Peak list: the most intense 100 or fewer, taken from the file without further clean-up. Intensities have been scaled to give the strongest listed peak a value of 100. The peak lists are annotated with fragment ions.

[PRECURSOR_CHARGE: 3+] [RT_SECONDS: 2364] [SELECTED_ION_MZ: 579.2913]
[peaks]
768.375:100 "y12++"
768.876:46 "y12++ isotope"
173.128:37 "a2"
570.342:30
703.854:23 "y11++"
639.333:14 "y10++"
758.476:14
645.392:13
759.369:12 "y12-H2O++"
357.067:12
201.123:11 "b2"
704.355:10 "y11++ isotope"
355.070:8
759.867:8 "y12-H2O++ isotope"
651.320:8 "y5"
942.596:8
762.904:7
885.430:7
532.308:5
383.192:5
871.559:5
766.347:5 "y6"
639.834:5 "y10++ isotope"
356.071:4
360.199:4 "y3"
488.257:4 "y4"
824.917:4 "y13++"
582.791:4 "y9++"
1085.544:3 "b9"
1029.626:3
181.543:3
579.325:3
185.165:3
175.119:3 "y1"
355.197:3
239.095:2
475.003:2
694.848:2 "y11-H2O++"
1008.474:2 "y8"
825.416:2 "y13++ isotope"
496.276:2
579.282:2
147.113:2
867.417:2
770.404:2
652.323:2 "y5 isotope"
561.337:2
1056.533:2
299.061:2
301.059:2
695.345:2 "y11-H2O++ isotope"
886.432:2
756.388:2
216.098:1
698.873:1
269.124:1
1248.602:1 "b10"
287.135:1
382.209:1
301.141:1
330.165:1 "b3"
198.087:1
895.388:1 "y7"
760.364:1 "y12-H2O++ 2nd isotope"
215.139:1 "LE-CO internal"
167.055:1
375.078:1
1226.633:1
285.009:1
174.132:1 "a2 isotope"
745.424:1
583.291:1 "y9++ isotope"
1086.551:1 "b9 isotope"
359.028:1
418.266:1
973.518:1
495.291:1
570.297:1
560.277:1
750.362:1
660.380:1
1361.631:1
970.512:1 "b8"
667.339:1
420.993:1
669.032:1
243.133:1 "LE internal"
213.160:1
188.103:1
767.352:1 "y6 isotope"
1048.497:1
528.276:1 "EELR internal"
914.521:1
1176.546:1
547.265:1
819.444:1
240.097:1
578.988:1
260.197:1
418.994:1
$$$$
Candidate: SLEELRLEDYQANR (prob. 99%)
Mods: none
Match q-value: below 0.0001
Protein: Nuclear pore complex protein Nup98-Nup96 (NUP98, P52948)
Observed mass: 1734.852 Da
Probable co-eluting peptide: QSALLINGTLK (2+), giving 147.113 [y1] | 216.098 [b2] | 260.197 [y2] | 287.135 [b3] | 418.266 [y4] | 532.308 [y5] | 645.392 [y6] | 758.476 [y7] | 871.559 [y8] | 942.596 [y9] | 1029.626 [y10]

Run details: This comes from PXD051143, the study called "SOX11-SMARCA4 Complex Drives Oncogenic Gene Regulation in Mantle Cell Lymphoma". Sample organism: Homo sapiens. Experimental condition: strain: JVM2; material: nuclear protein extract; genotype: BioID2-SOX11 fusion; treatment: doxycycline 0.1 ug/mL and biotin 50 uM; time: 24 h; extract: streptavidin pull-down of biotinylated proteins. Enzyme: trypsin. Fragment spectra were generated by HCD and measured on Orbitrap Fusion Lumos.